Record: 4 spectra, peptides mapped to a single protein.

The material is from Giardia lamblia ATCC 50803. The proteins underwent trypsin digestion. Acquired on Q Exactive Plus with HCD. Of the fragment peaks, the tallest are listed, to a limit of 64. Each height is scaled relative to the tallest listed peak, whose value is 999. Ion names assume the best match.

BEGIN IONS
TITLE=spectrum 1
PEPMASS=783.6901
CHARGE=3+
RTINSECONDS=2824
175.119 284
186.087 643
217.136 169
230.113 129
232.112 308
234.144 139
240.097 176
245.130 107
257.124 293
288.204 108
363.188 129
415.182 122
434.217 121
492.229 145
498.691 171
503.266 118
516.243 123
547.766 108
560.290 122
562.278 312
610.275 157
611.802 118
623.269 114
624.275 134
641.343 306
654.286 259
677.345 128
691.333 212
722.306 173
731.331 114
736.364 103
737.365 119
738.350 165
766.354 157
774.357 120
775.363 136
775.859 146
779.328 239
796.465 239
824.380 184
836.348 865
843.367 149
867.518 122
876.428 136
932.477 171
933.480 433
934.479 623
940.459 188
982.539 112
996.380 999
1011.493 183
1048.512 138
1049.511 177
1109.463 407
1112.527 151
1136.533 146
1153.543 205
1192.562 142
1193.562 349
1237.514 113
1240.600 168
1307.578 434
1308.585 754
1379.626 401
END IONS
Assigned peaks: {"175.119": "y1+ +R", "434.217": "y3+ +C[Carbamidomethyl]V", "562.278": "y5+ +GA", "722.306": "y6+ +C[Carbamidomethyl]", "779.328": "y7+ +G", "836.348": "y8+ +G", "996.380": "y9+ +C[Carbamidomethyl]", "498.691": "y9++", "1109.463": "y10+ +L", "1237.514": "y11+ +Q", "503.266": "b4+", "560.290": "b5+ +G", "940.459": "b9+", "1011.493": "b10+ +A", "1112.527": "b11+ +T", "1240.600": "b12+ +Q", "677.345": "b13++ +L", "737.365": "b7-NH3+", "547.766": "b11-H2O++", "611.802": "b12-H2O++"}
Best candidate: KC[Carbamidomethyl]LTGPPGEATQLC[Carbamidomethyl]GGC[Carbamidomethyl]GAC[Carbamidomethyl]VR
Probability: 0.99

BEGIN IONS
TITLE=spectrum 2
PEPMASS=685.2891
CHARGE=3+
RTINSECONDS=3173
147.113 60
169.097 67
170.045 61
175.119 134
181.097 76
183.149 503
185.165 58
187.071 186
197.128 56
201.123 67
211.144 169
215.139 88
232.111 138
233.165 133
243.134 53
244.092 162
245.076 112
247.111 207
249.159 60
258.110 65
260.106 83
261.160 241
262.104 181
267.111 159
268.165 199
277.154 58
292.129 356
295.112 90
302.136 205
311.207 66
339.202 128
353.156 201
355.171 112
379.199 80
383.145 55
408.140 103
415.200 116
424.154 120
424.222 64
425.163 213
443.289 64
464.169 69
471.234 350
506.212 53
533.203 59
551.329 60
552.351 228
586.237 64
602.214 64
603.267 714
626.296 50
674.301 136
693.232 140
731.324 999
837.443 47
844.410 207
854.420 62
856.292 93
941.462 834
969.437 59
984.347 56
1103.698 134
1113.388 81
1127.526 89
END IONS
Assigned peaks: {"175.119": "y1+ +R", "506.212": "y4+ +C[Carbamidomethyl]NG", "603.267": "y5+ +P", "302.136": "y5++", "674.301": "y6+ +A", "731.324": "y7+ +G", "844.410": "y8+ +I", "941.462": "y9+ +P", "471.234": "y9++", "1127.526": "y11+ +GE", "260.106": "b2+ +C[Carbamidomethyl]V", "533.203": "b5+ +SAD", "693.232": "b6+ +C[Carbamidomethyl]", "856.292": "b7+ +Y", "984.347": "b9+ +AG", "1113.388": "b10+ +E", "586.237": "y5-NH3+", "232.111": "a2+", "169.097": "int AP", "183.149": "int PI-CO", "187.071": "int AD", "211.144": "int PI", "258.110": "int AGE", "268.165": "int PIG", "292.129": "int YAG", "339.202": "int PIGA"}
Best candidate: C[Carbamidomethyl]VSADC[Carbamidomethyl]YAGEPIGAPC[Carbamidomethyl]NGR
Probability: 0.99

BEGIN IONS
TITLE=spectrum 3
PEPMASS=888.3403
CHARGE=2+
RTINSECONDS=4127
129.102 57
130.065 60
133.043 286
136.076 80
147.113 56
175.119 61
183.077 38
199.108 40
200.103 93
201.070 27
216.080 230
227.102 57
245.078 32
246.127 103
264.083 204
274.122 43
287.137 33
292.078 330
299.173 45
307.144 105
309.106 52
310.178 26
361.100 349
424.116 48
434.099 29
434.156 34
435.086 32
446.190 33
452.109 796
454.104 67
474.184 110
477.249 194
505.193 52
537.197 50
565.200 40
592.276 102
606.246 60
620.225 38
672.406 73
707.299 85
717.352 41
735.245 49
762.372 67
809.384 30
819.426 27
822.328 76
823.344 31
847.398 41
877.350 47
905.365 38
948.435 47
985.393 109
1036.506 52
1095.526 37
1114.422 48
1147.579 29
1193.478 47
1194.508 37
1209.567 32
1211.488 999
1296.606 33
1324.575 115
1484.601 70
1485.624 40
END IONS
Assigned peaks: {"147.113": "y1+ +K", "307.144": "y2+ +C[Carbamidomethyl]", "477.249": "y4+ +GL", "592.276": "y5+ +D", "707.299": "y6+ +D", "822.328": "y7+ +D", "985.393": "y8+ +Y", "1211.488": "y10+ +PE", "606.246": "y10++", "1324.575": "y11+ +L", "1484.601": "y12+ +C[Carbamidomethyl]", "292.078": "b2+ +C[Carbamidomethyl]M", "452.109": "b3+ +C[Carbamidomethyl]", "129.102": "y1-H2O+", "1193.478": "y10-H2O+", "434.099": "b3-H2O+", "133.043": "a1+", "264.083": "a2+", "424.116": "a3+", "199.108": "int PE-CO", "227.102": "int PE", "246.127": "int C[Carbamidomethyl]L-CO", "274.122": "int C[Carbamidomethyl]L", "505.193": "int PEYD", "735.245": "int PEYDDD", "136.076": "immonium Y"}
Best candidate: C[Carbamidomethyl]MC[Carbamidomethyl]LPEYDDDGLC[Carbamidomethyl]K
Probability: 0.99

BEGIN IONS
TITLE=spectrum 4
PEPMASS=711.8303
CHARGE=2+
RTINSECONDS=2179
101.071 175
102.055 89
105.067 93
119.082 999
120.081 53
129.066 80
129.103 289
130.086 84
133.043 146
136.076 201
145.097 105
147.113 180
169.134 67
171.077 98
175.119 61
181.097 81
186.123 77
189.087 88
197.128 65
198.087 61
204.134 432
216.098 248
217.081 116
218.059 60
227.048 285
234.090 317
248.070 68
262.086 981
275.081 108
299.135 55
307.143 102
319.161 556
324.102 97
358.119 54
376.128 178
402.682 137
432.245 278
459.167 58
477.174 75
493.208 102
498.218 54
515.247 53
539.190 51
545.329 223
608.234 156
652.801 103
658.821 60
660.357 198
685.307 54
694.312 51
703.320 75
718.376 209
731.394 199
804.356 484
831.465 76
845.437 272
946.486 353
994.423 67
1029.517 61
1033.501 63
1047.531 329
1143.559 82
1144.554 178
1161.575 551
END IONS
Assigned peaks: {"147.113": "y1+ +K", "204.134": "y2+ +G", "319.161": "y3+ +D", "432.245": "y4+ +I", "545.329": "y5+ +L", "660.357": "y6+ +D", "731.394": "y7+ +A", "845.437": "y8+ +N", "946.486": "y9+ +T", "1047.531": "y10+ +T", "1161.575": "y11+ +N", "262.086": "b2+ +TC[Carbamidomethyl]", "376.128": "b3+ +N", "477.174": "b4+ +T", "129.103": "y1-H2O+", "130.086": "y1-NH3+", "186.123": "y2-H2O+", "1029.517": "y10-H2O+", "1143.559": "y11-H2O+", "1144.554": "y11-NH3+", "358.119": "b3-H2O+", "459.167": "b4-H2O+", "234.090": "a2+", "703.320": "p-NH3++", "198.087": "int NT-H2O", "216.098": "int NT", "275.081": "int C[Carbamidomethyl]N", "133.043": "immonium C(cam)"}
Best candidate: TC[Carbamidomethyl]NTTNADLIDGK
Probability: 0.99

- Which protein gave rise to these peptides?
  High cysteine membrane protein Group 2 (GL50803_0024880, A8B2I7, Giardia intestinalis).

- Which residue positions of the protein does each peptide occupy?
  CMCLPEYDDDGLCK (133-146), TCNTTNADLIDGK (147-159), KCLTGPPGEATQLCGGCGACVR (164-185), CVSADCYAGEPIGAPCNGR (757-775).

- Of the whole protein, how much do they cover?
  68 of its 942 residues (7%).